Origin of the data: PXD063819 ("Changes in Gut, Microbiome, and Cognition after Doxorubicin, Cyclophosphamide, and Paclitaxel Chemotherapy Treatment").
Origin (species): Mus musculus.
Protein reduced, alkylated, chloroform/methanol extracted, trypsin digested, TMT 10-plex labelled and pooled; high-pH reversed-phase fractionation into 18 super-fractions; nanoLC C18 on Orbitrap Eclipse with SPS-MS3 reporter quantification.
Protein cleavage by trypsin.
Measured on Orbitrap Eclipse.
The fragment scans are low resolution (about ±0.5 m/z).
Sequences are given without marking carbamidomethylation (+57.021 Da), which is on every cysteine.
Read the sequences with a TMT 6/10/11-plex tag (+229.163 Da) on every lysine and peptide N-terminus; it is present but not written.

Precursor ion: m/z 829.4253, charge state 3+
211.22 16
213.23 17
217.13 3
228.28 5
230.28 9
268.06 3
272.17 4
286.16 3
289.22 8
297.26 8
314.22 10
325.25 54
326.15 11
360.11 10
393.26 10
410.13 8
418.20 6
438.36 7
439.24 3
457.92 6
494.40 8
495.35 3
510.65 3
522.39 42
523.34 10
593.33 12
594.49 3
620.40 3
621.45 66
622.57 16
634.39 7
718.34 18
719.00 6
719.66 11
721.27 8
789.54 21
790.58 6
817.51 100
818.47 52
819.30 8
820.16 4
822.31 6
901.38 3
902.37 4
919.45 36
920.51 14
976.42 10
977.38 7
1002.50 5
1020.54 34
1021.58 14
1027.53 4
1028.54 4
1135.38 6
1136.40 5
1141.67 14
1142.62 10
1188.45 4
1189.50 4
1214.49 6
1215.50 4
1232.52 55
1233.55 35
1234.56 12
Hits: {"YEVPVPLNIPDTPTSSEENR": 0.99}
Calculated mass: 2485.2539 Da; Cleavages seen: 16 of 19; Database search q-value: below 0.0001; Protein match: Sucrase-isomaltase, intestinal (Sis, F8VQM5); Residues: 1033-1052; Taxon: Mus musculus; Measured neutral mass: 2485.254 Da; Order taken from the database: P6-L7, S16-E17, N19-R20
Ion assignments:
211.22 16 ?
213.23 17 ?
217.13 3 ?
228.28 5 ?
230.28 9 ?
268.06 3 ?
272.17 4 y2-NH3
286.16 3 ?
289.22 8 y2
297.26 8 ?
314.22 10 ?
325.25 54 ?
326.15 11 ?
360.11 10 ?
393.26 10 b1
410.13 8 ?
418.20 6 y3
438.36 7 ?
439.24 3 ?
457.92 6 ?
494.40 8 a2
495.35 3 ?
510.65 3 ?
522.39 42 b2
523.34 10 b2 iso1
593.33 12 a3
594.49 3 ?
620.40 3 ?
621.45 66 b3
622.57 16 b3 iso1
634.39 7 y5
718.34 18 b4
719.00 6 ?
719.66 11 ?
721.27 8 y6
789.54 21 a5
790.58 6 ?
817.51 100 b5
818.47 52 b5 iso1
819.30 8 ?
820.16 4 ?
822.31 6 y7
901.38 3 y8-H2O
902.37 4 y8-NH3
919.45 36 y8
920.51 14 y8 iso1
976.42 10 ?
977.38 7 ?
1002.50 5 y9-H2O
1020.54 34 y9
1021.58 14 y9 iso1
1027.53 4 b7
1028.54 4 ?
1135.38 6 y10
1136.40 5 y10 iso1
1141.67 14 b8
1142.62 10 b8 iso1
1188.45 4 ?
1189.50 4 ?
1214.49 6 ?
1215.50 4 ?
1232.52 55 y11
1233.55 35 y11 iso1
1234.56 12 ?